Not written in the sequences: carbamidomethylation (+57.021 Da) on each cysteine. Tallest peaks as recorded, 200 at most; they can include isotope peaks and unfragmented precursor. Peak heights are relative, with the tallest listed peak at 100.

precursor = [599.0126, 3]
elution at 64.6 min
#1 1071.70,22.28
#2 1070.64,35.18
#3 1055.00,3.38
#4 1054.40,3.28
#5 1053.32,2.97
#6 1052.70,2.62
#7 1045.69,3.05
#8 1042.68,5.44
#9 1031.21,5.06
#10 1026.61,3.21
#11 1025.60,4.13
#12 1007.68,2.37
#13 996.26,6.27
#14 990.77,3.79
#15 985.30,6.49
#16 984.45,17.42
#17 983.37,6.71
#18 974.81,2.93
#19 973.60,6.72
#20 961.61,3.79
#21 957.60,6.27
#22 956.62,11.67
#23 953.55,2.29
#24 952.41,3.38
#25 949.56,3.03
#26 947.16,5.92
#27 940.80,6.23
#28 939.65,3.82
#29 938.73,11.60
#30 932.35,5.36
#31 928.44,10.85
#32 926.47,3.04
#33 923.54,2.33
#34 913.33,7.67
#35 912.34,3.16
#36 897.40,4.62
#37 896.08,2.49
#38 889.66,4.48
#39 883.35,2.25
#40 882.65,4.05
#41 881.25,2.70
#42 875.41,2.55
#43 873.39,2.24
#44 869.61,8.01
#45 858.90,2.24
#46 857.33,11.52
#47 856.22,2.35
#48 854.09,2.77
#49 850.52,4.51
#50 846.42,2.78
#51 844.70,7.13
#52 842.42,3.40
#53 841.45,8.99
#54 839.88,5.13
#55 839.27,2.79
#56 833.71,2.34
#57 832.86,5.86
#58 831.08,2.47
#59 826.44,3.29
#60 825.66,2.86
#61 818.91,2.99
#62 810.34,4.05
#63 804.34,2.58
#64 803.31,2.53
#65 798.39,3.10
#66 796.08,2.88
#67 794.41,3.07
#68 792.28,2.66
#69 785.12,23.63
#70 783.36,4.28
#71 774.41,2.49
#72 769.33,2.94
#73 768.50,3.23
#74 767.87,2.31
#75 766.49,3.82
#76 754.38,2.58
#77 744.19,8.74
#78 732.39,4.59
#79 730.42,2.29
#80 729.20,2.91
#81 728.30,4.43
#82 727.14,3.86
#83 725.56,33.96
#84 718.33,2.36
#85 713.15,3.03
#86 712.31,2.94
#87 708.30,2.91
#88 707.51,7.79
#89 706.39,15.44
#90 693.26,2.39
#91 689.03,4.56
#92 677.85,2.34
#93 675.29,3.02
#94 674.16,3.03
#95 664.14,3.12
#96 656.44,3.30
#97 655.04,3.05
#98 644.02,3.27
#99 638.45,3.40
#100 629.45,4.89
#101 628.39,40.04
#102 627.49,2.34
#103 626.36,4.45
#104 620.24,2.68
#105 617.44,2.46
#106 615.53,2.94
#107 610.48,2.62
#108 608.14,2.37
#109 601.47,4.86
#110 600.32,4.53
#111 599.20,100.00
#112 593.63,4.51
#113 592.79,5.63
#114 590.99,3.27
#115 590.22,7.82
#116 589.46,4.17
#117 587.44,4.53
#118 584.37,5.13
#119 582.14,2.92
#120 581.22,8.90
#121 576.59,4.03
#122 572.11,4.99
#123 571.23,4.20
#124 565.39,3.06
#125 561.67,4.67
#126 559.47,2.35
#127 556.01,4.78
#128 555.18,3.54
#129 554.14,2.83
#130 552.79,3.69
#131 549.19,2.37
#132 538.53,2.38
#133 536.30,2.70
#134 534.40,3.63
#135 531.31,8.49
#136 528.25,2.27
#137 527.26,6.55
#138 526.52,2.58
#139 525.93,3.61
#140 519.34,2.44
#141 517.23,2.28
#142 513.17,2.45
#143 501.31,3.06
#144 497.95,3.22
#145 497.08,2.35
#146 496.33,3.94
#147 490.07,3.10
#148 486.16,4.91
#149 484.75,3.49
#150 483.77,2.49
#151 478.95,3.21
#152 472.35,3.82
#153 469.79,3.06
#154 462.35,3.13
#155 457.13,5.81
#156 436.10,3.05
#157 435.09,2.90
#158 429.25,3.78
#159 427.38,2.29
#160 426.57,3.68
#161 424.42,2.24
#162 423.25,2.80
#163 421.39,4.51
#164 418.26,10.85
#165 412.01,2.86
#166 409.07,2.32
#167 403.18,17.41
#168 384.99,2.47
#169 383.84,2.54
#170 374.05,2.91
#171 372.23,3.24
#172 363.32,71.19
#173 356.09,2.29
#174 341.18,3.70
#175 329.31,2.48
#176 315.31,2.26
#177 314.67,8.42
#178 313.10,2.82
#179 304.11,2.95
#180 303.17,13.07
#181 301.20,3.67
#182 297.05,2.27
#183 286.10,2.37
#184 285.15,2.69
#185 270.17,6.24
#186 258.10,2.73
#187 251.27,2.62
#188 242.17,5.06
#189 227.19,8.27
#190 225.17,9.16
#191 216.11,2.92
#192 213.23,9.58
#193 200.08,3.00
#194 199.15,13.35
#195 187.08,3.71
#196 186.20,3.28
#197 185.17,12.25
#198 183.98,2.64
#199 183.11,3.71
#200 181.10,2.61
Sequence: ILIRPLYSNPPLN[+0.9840]GAR
Confidence: fairly high
Modifications: deamidation on N13
Chemical formula: C82H135N23O22
Theoretical neutral mass: 1794.0152 Da
Matched intensity: 31%
Precursor neutral mass: 1794.016 Da
Order not shown by the fragments: I3-L6, G14-R16
Annotated peaks:
199.15 a2
227.19 b2
303.17 y3
314.67 y6 2+
363.32 y7 2+
418.26 y4
531.31 y5
628.39 y6
629.45 y6 iso1
706.39 b6
707.51 b6 iso1
725.56 y7
785.12 y14 2+
841.45 y15 2+
869.61 b7
926.47 y9
956.62 b8
957.60 b8 iso1
1070.64 b9
1071.70 b9 iso1

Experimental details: The specimen is from Mus musculus. The study asks which proteins the TP53 target E3 ubiquitin ligase RNF144B controls during suppression of transformation. Oncogene-expressing (E1A and HRas G12V) mouse embryonic fibroblasts carrying a control shRNA against Renilla luciferase or an shRNA against Rnf144b were compared by label-free steady-state proteomics in three biological replicates each. Conditions of this sample: material: oncogene-expressing (E1A, HRas G12V) mouse embryonic fibroblasts; genotype: control shRNA (Renilla); medium: DMEM with 10% FBS. Digest: trypsin. Instrument used: Orbitrap Eclipse. Fragmentation used: HCD. MS2 resolution: low (0.5 m/z tolerance).